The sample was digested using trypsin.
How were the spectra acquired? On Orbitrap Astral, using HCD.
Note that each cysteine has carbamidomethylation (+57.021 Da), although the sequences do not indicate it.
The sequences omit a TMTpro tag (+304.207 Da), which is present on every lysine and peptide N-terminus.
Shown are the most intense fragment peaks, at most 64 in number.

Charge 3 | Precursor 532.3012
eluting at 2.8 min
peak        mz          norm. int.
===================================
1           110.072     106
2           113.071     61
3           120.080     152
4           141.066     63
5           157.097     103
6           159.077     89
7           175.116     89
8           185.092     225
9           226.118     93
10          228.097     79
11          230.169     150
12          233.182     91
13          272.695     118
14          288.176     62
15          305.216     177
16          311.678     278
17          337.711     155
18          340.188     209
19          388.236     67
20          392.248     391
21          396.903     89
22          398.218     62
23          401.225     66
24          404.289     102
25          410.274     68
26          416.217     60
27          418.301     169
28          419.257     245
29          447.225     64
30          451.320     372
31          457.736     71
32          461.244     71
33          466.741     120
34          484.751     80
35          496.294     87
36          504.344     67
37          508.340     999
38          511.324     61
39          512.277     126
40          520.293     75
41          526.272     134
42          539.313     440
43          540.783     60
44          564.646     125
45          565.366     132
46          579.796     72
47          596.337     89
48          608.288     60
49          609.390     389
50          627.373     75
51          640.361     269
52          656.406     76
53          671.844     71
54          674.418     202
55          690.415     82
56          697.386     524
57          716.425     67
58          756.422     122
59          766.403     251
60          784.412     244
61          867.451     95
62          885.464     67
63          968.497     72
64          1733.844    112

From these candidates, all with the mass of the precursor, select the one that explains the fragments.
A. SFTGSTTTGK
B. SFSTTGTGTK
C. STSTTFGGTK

Option A: SFTGSTTTGK. Matched ions (b and y): 9 for A, 5 for B and 3 for C.

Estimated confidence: 99%
Fragment annotation: {"y1": 451.320, "y2": 508.340, "y3": 609.390, "b1": 392.248, "b2": 539.313, "b3": 640.361, "b4": 697.386, "b5": 784.412, "b6": 885.464, "y8-17(2+)": 520.293, "b5-18": 766.403, "b6-18": 867.451, "b7-18": 968.497, "a2": 511.324, "a5": 756.422, "int(TG-18)": 141.066, "int(TG)": 159.077, "imm. F": 120.080, "cleaved tag": 305.216}